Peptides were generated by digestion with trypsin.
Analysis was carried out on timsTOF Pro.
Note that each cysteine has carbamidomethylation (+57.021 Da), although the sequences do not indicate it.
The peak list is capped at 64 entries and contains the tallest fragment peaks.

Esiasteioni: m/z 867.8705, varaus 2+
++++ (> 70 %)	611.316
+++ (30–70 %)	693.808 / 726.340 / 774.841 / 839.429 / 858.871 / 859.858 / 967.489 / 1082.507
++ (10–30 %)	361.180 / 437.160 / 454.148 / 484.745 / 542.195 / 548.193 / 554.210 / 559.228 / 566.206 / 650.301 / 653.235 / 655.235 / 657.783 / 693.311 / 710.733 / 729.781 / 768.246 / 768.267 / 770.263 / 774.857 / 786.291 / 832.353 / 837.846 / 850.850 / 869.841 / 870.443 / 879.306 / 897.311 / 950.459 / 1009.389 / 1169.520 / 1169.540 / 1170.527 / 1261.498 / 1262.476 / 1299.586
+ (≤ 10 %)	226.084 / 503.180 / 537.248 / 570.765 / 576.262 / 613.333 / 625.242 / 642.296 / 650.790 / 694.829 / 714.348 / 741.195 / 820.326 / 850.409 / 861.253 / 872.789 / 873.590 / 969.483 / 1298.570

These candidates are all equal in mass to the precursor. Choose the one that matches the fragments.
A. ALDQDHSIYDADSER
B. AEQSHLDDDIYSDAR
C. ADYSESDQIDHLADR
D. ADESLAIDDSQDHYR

Answer C: ADYSESDQIDHLADR. The number of matched b and y ions is 1 for A, 2 for B, 15 for C and 2 for D.

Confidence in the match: almost certain
Fragment matches:
361.18	y3
437.16	b4
548.19	b5-H2O
566.21	b5
576.26	y10-H2O^2
611.32	y5
625.24	a6
653.24	b6
693.31	y12^2
726.34	y6
768.27	b7
774.86	y13^2
832.35	y14^2
839.43	y7
858.87	precursor-H2O^2
879.31	b8-NH3
950.46	y8-NH3
967.49	y8
1009.39	b9
1082.51	y9
1169.54	y10
1261.50	b11
1298.57	y11